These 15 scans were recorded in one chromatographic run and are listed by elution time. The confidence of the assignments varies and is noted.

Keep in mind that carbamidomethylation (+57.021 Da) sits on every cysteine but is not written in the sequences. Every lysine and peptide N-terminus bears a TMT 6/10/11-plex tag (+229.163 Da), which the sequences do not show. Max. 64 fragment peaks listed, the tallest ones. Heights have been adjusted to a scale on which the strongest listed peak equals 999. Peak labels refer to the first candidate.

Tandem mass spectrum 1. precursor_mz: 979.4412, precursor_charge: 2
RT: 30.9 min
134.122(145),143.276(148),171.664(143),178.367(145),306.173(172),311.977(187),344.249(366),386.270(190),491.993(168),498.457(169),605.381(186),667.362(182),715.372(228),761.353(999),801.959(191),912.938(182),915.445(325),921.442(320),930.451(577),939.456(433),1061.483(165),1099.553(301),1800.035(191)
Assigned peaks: 386.27 b1, 715.37 b4-NH3, 761.35 y9, 930.45 parent-H3PO4 2+, 1099.55 b9-H3PO4
Putative peptide: RSVCPGGSS(ph)PGSSSGGGR
P(correct): 55%
Not ruled out: none of these (prob. 45%)

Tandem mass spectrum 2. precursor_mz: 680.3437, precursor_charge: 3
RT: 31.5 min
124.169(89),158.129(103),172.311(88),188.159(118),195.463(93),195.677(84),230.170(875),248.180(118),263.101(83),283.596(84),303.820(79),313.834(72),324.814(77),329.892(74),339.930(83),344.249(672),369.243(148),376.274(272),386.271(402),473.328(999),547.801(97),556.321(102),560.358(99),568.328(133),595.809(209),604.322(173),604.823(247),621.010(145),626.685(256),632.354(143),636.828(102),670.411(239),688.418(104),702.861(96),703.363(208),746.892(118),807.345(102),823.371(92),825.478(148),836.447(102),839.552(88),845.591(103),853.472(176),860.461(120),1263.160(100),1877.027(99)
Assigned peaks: 230.17 whole tag, 376.27 y1, 386.27 b1, 473.33 y2, 560.36 y3, 670.41 y4-H2O, 688.42 y4, 823.37 b12-H2O 2+
Putative peptide: RPS(ph)PGEM(ox)RDQSPK
P(correct): 55%
Not ruled out: RPSPGEM(ox)RDQS(ph)PK (prob. 35%)
Same sequence; the site is what is uncertain.
Taxon: Homo sapiens

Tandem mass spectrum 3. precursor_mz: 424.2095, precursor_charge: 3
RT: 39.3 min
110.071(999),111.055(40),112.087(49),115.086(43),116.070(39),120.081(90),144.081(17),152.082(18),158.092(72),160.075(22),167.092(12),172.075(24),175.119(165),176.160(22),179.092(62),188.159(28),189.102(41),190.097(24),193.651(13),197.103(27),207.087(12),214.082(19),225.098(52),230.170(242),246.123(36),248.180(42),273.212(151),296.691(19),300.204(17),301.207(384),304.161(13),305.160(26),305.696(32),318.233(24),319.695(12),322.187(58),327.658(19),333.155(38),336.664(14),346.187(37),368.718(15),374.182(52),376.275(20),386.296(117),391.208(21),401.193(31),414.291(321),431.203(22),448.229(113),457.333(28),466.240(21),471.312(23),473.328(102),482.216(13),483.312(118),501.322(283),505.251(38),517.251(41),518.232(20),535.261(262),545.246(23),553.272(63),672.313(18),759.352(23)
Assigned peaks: 110.07 imm. H, 112.09 imm. R-NH3, 120.08 imm. F, 158.09 y1-NH3, 175.12 y1, 197.10 internal SH-CO, 207.09 internal SH-H2O, 225.10 internal SH, 230.17 whole tag, 273.21 a1, 301.21 b1, 305.16 y2-NH3, 319.70 b4 2+, 322.19 y2, 336.66 y6-H3PO4 2+, 386.30 a2, 391.21 y3-H3PO4, 414.29 b2, 448.23 y4-H3PO4, 473.33 a3, 483.31 b3-H2O, 501.32 b3, 535.26 y5-H3PO4, 759.35 y7-H3PO4
Putative peptide: AISHSGS(ph)FR
P(correct): 50%
Not ruled out: AISHS(ph)GSFR (prob. 50%)
Same sequence; the site is what is uncertain.
Taxon: Homo sapiens

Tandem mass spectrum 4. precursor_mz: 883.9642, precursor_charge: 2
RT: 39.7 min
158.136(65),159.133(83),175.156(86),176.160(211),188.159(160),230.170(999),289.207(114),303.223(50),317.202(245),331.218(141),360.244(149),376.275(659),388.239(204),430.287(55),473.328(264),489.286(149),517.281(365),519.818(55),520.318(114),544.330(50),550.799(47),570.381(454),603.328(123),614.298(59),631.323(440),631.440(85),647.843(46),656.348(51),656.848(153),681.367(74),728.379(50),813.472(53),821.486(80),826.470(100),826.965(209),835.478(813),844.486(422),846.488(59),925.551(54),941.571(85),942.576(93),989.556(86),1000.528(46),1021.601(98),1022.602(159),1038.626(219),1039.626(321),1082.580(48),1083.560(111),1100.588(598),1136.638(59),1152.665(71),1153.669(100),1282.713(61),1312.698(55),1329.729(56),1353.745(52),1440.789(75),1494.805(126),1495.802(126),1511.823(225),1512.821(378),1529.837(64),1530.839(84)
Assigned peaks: 230.17 whole tag, 289.21 a1, 317.20 b1, 360.24 a2, 376.28 y1, 388.24 b2, 489.29 a3, 517.28 b3, 519.82 y8-H3PO4 2+, 603.33 a4, 614.30 b4-NH3, 631.32 b4, 631.44 y3, 728.38 b5, 941.57 y7-H3PO4, 942.58 y7-H3PO4 13C, 1038.63 y8-H3PO4, 1152.67 y9-H3PO4, 1153.67 y9-H3PO4 13C
Putative peptide: SAENPPSGS(ph)VRK
P(correct): 65%
Not ruled out: SAENPPS(ph)GSVRK (prob. 30%)
Same sequence; the site is what is uncertain.
Taxon: Homo sapiens

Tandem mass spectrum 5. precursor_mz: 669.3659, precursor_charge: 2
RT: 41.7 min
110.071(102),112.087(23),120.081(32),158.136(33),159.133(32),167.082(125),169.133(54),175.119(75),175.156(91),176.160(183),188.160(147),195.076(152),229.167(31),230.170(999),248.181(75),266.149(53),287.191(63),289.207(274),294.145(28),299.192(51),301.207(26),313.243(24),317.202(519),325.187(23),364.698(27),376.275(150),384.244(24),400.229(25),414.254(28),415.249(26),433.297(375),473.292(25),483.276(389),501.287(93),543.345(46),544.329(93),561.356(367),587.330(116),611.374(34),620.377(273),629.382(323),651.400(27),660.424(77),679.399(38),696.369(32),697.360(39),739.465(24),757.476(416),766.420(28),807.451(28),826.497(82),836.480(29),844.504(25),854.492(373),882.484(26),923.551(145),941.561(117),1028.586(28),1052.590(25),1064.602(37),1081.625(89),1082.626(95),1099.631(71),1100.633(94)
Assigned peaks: 230.17 whole tag, 289.21 a1, 317.20 b1, 325.19 internal PVQ, 376.28 y1, 414.25 b2, 433.30 y2, 483.28 b3-H3PO4, 543.35 y3-H2O, 544.33 y3-NH3, 561.36 y3, 620.38 parent-H3PO4 2+, 660.42 y4, 679.40 b5-H3PO4, 757.48 y5, 807.45 b6-H3PO4, 826.50 y6-H3PO4, 923.55 y7-H3PO4
Putative peptide: SPS(ph)PVQGK
P(correct): 99%
Explained intensity: 57%
Taxon: Homo sapiens
Residues whose order the peaks leave open: none

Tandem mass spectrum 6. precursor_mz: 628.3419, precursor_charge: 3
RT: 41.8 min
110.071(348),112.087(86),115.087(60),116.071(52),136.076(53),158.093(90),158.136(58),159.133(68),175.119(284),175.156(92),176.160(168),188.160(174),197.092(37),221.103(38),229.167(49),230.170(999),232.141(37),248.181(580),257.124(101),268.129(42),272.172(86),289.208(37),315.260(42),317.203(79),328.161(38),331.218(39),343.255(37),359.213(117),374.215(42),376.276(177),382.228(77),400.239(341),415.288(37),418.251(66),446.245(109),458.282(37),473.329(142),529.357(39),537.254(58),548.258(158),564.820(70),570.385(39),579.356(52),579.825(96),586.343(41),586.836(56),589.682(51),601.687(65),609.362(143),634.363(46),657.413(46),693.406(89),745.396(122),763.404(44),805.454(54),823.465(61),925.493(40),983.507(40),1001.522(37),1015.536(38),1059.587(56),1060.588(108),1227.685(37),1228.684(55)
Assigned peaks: 230.17 whole tag, 289.21 a1, 317.20 b1, 376.28 y1, 400.24 b2-H3PO4, 609.36 y6 2+, 634.36 y3, 693.41 y8 2+, 745.40 y4-H2O, 763.40 y4
Putative peptide: ST(ph)PAPKEEEK
P(correct): 98%
Explained intensity: 31%
Taxon: Homo sapiens
Residues whose order the peaks leave open: P3-A4, P5-K6

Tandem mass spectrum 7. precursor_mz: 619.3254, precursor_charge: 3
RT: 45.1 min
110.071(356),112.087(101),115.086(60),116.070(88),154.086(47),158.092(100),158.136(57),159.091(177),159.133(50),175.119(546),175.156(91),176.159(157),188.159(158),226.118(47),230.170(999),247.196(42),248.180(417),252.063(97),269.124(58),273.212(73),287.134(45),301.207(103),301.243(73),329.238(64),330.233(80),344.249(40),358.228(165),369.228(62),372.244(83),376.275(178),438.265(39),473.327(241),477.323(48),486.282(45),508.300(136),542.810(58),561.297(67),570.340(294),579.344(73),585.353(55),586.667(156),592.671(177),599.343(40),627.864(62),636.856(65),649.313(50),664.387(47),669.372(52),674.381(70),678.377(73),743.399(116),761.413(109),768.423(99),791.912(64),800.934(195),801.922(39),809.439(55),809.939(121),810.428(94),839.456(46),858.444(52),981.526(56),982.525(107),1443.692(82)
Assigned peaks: 112.09 imm. R-NH3, 158.09 y1-NH3, 175.12 y1, 230.17 whole tag, 287.13 y2-NH3, 330.23 a1, 358.23 b1, 486.28 b2, 508.30 b5 2+, 542.81 b6-H3PO4 2+, 561.30 y5, 586.67 parent-H3PO4 3+, 627.86 b8-H3PO4 2+, 636.86 y10-H3PO4 2+, 674.38 y6, 743.40 y7-H3PO4
Putative peptide: QQGKDS(ph)LGTVER
P(correct): 99%
Explained intensity: 37%
Taxon: Homo sapiens
Residues whose order the peaks leave open: G3-D5, G8-E11

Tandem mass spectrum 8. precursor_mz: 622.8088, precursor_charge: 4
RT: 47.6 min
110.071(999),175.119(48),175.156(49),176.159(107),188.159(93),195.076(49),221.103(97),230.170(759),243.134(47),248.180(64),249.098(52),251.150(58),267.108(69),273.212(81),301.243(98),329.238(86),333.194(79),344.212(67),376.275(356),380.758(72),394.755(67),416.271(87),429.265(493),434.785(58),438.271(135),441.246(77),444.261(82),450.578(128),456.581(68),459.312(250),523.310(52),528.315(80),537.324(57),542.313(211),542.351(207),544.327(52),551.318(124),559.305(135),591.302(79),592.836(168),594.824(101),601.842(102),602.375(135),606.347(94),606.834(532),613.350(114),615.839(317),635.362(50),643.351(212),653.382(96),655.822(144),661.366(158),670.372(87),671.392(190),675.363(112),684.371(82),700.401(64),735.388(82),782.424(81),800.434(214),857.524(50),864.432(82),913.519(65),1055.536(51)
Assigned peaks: 110.07 imm. H, 230.17 whole tag, 344.21 b1, 376.28 y1, 394.76 b3 2+, 429.27 b4-H3PO4 2+, 459.31 y2-CH4SO, 523.31 y2, 542.31 b6-H3PO4 2+, 591.30 b6 2+, 606.35 y3-CH4SO, 606.83 b7-H3PO4 2+, 655.82 b7 2+, 675.36 b8-H3PO4 2+, 735.39 y4-CH4SO, 857.52 b4-H3PO4, 864.43 y5-CH4SO
Putative peptide: NSKS(ph)PEEHLEEM(ox)M(ox)K
P(correct): 98%
Explained intensity: 48%
Taxon: Homo sapiens
Residues whose order the peaks leave open: S2-K3, S4-E6, H8-M12

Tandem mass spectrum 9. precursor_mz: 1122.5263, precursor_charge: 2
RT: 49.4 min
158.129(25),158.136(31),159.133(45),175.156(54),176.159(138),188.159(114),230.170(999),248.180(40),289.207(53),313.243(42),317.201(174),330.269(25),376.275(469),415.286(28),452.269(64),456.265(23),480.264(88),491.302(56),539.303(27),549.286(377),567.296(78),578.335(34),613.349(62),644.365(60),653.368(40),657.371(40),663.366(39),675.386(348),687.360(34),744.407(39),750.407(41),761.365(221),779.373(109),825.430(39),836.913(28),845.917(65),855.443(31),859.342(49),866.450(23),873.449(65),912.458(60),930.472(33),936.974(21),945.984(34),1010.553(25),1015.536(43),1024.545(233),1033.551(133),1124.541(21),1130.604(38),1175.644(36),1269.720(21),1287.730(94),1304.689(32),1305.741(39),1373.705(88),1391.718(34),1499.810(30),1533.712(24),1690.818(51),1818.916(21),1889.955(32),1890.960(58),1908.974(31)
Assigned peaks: 230.17 whole tag, 289.21 a1, 317.20 b1, 376.28 y1, 415.29 internal GK, 452.27 a2, 480.26 b2, 491.30 y2, 549.29 b3-H3PO4, 578.34 y3, 644.37 y8-H3PO4 2+, 657.37 y4-H2O, 675.39 y4, 744.41 y5-H3PO4, 750.41 y10-H3PO4 2+, 761.37 b5-H3PO4, 859.34 b5, 873.45 y6-H3PO4, 1175.64 b7-H3PO4, 1287.73 y8-H3PO4, 1304.69 b8-H3PO4, 1499.81 y10-H3PO4
Putative peptide: SYS(ph)PDGKES(ph)PSDK
P(correct): 99%
Explained intensity: 61%
Taxon: Homo sapiens
Residues whose order the peaks leave open: S3-D5, G6-S9

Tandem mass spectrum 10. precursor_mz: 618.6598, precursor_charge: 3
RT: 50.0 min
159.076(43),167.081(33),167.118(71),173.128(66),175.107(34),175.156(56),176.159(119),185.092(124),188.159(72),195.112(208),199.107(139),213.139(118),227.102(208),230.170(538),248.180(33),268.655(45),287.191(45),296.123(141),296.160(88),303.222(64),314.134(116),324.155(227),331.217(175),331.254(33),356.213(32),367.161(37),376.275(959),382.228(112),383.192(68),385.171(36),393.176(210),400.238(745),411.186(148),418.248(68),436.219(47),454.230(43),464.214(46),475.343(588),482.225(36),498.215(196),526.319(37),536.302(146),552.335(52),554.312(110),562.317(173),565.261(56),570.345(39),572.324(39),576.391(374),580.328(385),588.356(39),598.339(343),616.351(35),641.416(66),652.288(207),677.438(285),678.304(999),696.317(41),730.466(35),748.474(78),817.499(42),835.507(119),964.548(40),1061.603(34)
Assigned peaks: 159.08 internal SA, 167.12 internal PP-CO, 195.11 internal PP, 199.11 internal PT, 227.10 internal PE, 230.17 whole tag, 296.12 internal PES-H2O, 296.16 internal PTP, 303.22 a1, 314.13 internal PES, 324.16 internal PPE, 331.22 b1, 376.28 y1, 385.17 internal PESA, 400.24 b2-H3PO4, 411.19 internal PPES, 475.34 y2, 482.23 internal PPESA, 498.22 b2, 576.39 y3, 598.34 b4-H3PO4, 677.44 y4, 678.30 b4-H2O, 696.32 b4, 730.47 y5-H2O, 748.47 y5, 817.50 y6-H2O, 835.51 y6, 964.55 y7, 1061.60 y8
Putative peptide: TS(ph)PTPPESATTVK
P(correct): 95%
Explained intensity: 72%
Taxon: Homo sapiens
Residues whose order the peaks leave open: P3-T4

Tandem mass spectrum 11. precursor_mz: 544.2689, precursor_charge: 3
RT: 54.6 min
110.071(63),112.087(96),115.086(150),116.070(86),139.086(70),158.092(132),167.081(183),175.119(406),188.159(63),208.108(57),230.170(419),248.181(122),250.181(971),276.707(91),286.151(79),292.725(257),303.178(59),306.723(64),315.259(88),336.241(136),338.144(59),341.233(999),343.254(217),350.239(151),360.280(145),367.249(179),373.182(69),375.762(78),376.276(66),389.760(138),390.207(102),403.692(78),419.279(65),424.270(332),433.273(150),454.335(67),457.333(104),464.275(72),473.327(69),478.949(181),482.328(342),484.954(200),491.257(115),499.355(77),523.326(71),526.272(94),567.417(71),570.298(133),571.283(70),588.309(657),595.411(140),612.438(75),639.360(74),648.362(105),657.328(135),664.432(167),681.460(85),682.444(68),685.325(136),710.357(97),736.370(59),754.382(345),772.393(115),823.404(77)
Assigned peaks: 112.09 imm. R-NH3, 158.09 y1-NH3, 175.12 y1, 230.17 whole tag, 250.18 b2 2+, 286.15 y2-NH3, 303.18 y2, 306.72 b3 2+, 315.26 a1, 341.23 b4-H3PO4 2+, 343.25 b1, 373.18 y3-NH3, 389.76 b5-H3PO4 2+, 390.21 y3, 482.33 b2-NH3, 491.26 y4, 499.36 b2, 570.30 y5-H2O, 571.28 y5-NH3, 588.31 y5, 595.41 b3-NH3, 612.44 b3, 657.33 y6-H3PO4, 681.46 b4-H3PO4, 754.38 y7-H3PO4
Putative peptide: LRLS(ph)PS(ph)PTSQR
P(correct): 99%
Explained intensity: 58%
Taxon: Homo sapiens
Residues whose order the peaks leave open: S4-S6

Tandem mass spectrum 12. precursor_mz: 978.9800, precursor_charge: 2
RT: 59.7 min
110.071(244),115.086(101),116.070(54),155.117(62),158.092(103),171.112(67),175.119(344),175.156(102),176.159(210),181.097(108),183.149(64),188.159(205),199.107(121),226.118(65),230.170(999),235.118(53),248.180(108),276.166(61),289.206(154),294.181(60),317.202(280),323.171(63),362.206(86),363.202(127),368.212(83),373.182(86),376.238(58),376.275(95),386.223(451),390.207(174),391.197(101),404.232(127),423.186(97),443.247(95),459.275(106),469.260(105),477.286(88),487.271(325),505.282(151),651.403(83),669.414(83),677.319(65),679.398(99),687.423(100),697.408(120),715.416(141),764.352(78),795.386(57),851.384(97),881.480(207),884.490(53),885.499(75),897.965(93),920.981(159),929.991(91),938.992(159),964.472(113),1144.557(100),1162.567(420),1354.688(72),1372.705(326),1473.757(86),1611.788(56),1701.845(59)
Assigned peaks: 158.09 y1-NH3, 171.11 internal PT-CO, 175.12 y1, 181.10 internal PT-H2O, 199.11 internal PT, 230.17 whole tag, 276.17 y2, 289.21 a1, 317.20 b1, 373.18 y3-NH3, 376.24 a2, 386.22 b2-H2O, 390.21 y3, 404.23 b2, 487.27 b3-H3PO4, 677.32 y6, 697.41 b5-H3PO4, 764.35 y7, 795.39 b5, 851.38 y8, 929.99 parent-H3PO4 2+, 964.47 y9, 1144.56 y11-H2O, 1162.57 y11, 1354.69 y13-H2O, 1372.71 y13
Putative peptide: SST(ph)PLPTISSSAENTR
P(correct): 85%
Not ruled out: SS(ph)TPLPTISSSAENTR (prob. 10%)
Same sequence; the site is what is uncertain.
Explained intensity: 56%
Taxon: Homo sapiens
Residues whose order the peaks leave open: P4-L5, P6-T7, S11-E13

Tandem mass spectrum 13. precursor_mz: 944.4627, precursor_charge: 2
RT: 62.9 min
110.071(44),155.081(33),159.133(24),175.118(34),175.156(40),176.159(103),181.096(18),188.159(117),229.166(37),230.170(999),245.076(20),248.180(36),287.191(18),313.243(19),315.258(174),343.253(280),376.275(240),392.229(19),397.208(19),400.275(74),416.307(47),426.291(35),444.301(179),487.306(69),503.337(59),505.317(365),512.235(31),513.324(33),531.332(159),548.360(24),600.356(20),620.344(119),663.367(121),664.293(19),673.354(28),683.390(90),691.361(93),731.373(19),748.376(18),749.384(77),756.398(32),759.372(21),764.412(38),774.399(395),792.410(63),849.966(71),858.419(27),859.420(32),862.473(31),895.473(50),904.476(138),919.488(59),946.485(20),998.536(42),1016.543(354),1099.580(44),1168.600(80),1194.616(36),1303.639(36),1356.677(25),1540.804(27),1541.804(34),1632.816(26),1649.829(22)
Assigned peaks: 155.08 internal PG, 230.17 whole tag, 245.08 internal ED, 315.26 a1, 343.25 b1, 376.28 y1, 397.21 internal PGLE, 416.31 a2, 426.29 b2-H2O, 444.30 b2, 487.31 y2-H2O, 503.34 a3, 505.32 y2, 512.24 internal PGLED, 513.32 b3-H2O, 531.33 b3, 620.34 y3, 663.37 a4, 673.35 b4-H2O, 691.36 b4, 731.37 y4-H2O, 749.38 y4, 774.40 b5-H3PO4, 862.47 y5, 895.47 parent-H3PO4 2+, 919.49 y6, 998.54 y7-H2O, 1016.54 y7, 1099.58 y8-H3PO4
Putative peptide: LTSCT(ph)PGLEDEK
P(correct): 99%
Explained intensity: 74%
Taxon: Homo sapiens
Residues whose order the peaks leave open: none

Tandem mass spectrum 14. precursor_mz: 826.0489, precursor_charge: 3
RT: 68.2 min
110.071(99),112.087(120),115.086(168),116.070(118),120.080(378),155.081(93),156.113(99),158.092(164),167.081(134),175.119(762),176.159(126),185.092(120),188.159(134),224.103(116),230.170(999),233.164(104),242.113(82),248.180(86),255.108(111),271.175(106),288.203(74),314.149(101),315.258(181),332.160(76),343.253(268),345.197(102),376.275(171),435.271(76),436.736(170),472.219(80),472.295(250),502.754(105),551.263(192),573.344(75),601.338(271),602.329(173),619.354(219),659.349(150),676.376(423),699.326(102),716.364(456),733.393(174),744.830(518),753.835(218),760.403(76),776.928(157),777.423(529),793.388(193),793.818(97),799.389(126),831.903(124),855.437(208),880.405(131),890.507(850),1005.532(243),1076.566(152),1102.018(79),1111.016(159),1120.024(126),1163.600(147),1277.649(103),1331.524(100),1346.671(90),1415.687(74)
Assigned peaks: 112.09 imm. R-NH3, 120.08 imm. F, 155.08 internal GP, 158.09 y1-NH3, 167.08 internal PS-H2O, 175.12 y1, 185.09 internal PS, 224.10 internal GPS-H2O, 230.17 whole tag, 242.11 internal GPS, 271.18 y2-NH3, 288.20 y2, 314.15 internal PSF-H2O, 315.26 a1, 332.16 internal PSF, 343.25 b1, 435.27 y3, 436.74 b5 2+, 472.30 b2, 551.26 b7-H3PO4 2+, 573.34 a3, 601.34 b3, 602.33 y5-NH3, 619.35 y5, 659.35 y6-NH3, 676.38 y6, 716.36 b4, 744.83 b11-H3PO4 2+, 760.40 y7-NH3, 777.42 y7, 793.39 parent-H3PO4 3+, 793.82 b11 2+, 831.90 y15-H3PO4 2+, 855.44 b5-NH3, 880.41 b14-H3PO4 2+, 890.51 y8, 1005.53 y9, 1076.57 y10, 1163.60 y11, 1277.65 y12, 1346.67 y13-H3PO4
Putative peptide: IEEDRCS(ph)NSADITGPSFIR
P(correct): 99%
Explained intensity: 77%
Taxon: Homo sapiens
Residues whose order the peaks leave open: C6-S7, P15-S16

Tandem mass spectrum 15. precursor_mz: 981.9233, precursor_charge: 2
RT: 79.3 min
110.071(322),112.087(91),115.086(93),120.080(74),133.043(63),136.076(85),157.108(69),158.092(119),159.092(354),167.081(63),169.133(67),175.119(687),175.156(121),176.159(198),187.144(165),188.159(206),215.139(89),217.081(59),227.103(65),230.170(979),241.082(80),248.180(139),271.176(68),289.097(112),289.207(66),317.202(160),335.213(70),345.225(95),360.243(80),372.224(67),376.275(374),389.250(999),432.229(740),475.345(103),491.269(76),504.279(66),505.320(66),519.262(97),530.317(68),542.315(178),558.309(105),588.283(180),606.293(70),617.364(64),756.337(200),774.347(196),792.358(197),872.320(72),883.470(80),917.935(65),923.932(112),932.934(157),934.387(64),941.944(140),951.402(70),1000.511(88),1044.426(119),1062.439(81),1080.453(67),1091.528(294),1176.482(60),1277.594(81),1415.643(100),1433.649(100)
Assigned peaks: 112.09 imm. R-NH3, 133.04 imm. C(cam), 157.11 y1-H2O, 158.09 y1-NH3, 159.09 imm. W, 175.12 y1, 187.14 internal TL-CO, 215.14 internal TL, 217.08 internal DT, 230.17 whole tag, 271.18 y2-NH3, 289.10 internal CQ, 289.21 a1, 317.20 b1, 372.22 y3-NH3, 389.25 y3, 432.23 b2, 491.27 a3, 504.28 y4, 519.26 b3, 588.28 b4-H3PO4, 617.36 y5, 774.35 b6-H3PO4, 872.32 b6, 932.93 parent-H3PO4 2+, 1062.44 b8-H3PO4, 1091.53 y8, 1277.59 y10, 1433.65 y12-H3PO4
Putative peptide: SDSS(ph)ADCQWLDTLR
P(correct): 98%
Explained intensity: 61%
Taxon: Homo sapiens
Residues whose order the peaks leave open: A5-D6, C7-W9, T12-L13

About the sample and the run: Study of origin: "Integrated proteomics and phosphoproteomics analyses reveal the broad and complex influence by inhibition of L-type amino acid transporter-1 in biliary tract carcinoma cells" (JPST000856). Origin (species): Homo sapiens. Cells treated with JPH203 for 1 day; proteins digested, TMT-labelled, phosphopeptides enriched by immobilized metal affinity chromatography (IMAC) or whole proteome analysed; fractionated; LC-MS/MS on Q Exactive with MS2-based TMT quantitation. Recorded for this sample: strain: KKU-100; material: biliary tract cancer cells; extract: IMAC phosphopeptide enrichment. Proteins were cut into peptides with trypsin. Acquisition was done on Q Exactive.